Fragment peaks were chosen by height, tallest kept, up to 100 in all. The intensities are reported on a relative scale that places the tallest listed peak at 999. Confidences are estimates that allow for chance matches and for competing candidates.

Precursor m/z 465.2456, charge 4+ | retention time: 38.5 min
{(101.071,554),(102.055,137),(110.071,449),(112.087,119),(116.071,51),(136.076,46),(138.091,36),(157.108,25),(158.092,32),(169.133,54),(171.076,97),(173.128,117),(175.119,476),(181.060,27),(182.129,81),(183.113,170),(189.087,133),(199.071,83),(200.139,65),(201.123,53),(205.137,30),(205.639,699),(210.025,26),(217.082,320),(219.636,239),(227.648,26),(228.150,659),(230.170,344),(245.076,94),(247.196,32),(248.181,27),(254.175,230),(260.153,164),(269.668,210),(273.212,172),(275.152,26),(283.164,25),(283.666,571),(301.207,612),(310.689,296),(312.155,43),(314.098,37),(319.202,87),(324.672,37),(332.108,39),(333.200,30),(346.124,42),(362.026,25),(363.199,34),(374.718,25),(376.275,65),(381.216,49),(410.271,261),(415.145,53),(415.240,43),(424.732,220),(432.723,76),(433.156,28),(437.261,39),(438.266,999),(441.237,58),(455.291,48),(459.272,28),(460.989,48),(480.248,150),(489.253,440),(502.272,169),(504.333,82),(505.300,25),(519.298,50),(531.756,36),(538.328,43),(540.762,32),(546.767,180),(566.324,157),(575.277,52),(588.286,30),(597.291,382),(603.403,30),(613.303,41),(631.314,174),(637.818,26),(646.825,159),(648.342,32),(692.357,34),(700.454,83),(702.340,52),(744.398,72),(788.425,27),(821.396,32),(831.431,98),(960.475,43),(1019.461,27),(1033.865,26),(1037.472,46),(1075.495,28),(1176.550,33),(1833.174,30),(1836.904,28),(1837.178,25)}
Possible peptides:
* [+229.1629]-AHQVTDESLESTRR 99%
Modifications: a TMT 6/10/11-plex tag on the N-terminus
Elemental formula: C73[13C]4H129N24[15N]O28
Theoretical neutral mass: 1856.9543 Da
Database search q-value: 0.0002
Organism: Mus musculus
Stretches of unproven order: S11-R13
Explained peaks:
- y_1, 175.119
- y_4, 519.298
- y_4 2+, 260.153
- y_5, 648.342
- y_5 2+, 324.672
- y_6 2+, 381.216
- y_7 2+, 424.732
- y_8 2+, 489.253
- y_9 2+, 546.767
- y_10 2+, 597.291
- y_11 2+, 646.825
- b_1, 301.207
- b_2, 438.266
- b_2 2+, 219.636
- b_3, 566.324
- b_3 2+, 283.666
- b_4 2+, 333.200
- b_6 2+, 441.237
- y_1-H2O, 157.108
- y_1-NH3, 158.092
- y_3-NH3, 415.240
- y_4-NH3, 502.272
- y_5-NH3, 631.314
- y_6-NH3, 744.398
- y_7-NH3, 831.431
- y_8-NH3, 960.475
- y_8-H2O 2+, 480.248
- y_9-NH3, 1075.495
- y_10-NH3, 1176.550
- y_10-H2O 2+, 588.286
- y_11-H2O 2+, 637.818
- y_12-NH3 2+, 702.340
- b_3-NH3 2+, 275.152
- b_5-H2O 2+, 374.718
- b_6-NH3 2+, 432.723
- b_8-NH3 2+, 540.762
- a_1, 273.212
- a_2, 410.271
- a_3, 538.328
- parent-NH3 4+, 460.989
- internal ST-H2O, 171.076
- internal VT-CO, 173.128
- internal VT-H2O, 183.113
- internal ST, 189.087
- internal TD-H2O, 199.071
- internal VT, 201.123
- internal TD, 217.082
- internal DE, 245.076
- internal DES-H2O, 314.098
- internal DES, 332.108
- internal TDE, 346.124
- internal TDES, 433.156
- imm. Q, 101.071
- imm. E, 102.055
- imm. H, 110.071
- imm. R-NH3, 112.087
- tag ion, 230.170

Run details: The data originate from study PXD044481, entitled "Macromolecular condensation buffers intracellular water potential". The sample was obtained from Mus musculus. Sample details: material: primary lung fibroblasts; tmt channels: control, hypoosmotic, hyperosmotic, low temperature, high temperature (duplicates) mixed in one run. The proteins underwent trypsin digestion. How were the spectra acquired? On Q Exactive, using HCD.